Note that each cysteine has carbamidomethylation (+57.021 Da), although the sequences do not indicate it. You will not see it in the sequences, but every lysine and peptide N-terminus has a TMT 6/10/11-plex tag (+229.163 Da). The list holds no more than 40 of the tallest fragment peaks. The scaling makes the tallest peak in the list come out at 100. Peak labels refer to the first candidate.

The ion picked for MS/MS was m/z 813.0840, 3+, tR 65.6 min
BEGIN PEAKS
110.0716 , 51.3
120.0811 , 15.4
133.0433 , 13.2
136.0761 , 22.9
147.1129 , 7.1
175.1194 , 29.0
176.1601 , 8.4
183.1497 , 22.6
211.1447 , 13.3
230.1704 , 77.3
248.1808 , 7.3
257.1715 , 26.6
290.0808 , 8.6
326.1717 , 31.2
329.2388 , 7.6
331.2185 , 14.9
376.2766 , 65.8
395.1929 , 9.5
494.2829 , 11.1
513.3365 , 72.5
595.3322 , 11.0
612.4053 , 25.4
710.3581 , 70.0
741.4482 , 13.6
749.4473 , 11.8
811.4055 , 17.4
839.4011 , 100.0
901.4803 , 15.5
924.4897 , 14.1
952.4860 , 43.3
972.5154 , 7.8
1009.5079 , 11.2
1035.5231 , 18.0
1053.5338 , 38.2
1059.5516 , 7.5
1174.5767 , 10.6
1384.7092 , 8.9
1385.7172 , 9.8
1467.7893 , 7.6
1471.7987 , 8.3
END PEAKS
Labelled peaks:
- 110.07: H immonium
- 133.04: C(cam) immonium
- 136.08: Y immonium
- 183.15: int PL-CO
- 211.14: int PL
- 230.17: cleaved tag
- 257.17: y2++
- 290.08: int CE
- 326.17: int PLD
- 331.22: b1
- 376.28: y1
- 494.28: b2
- 513.34: y2
- 595.33: b3
- 612.41: y3
- 710.36: b4
- 741.45: y4
- 811.41: a5
- 839.40: b5
- 901.48: y5
- 924.49: a6
- 952.49: b6
- 972.52: y6
- 1035.52: b7-H2O
- 1053.53: b7
- 1059.55: y7
- 1174.58: y8
- 1384.71: y10
- 1385.72: y10 13C
Peptide matches:
1) TYTDELTPLDSACEVHK (very strong)
PTMs: only the fixed ones; Error: +2.2 ppm; Organism: Drosophila melanogaster; Neutral mass: 2436.230 Da; Residues whose order the peaks leave open: P8-L9

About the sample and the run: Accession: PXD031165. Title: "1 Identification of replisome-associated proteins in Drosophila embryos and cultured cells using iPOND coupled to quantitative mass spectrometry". Sample source (organism): Drosophila melanogaster. Conditions of this sample: extract: iPOND streptavidin pull-down of EdU-labelled nascent chromatin; multiplexed conditions: EdU pulse and thymidine chase replicates. The proteins were cleaved with trypsin. Fragmented using HCD.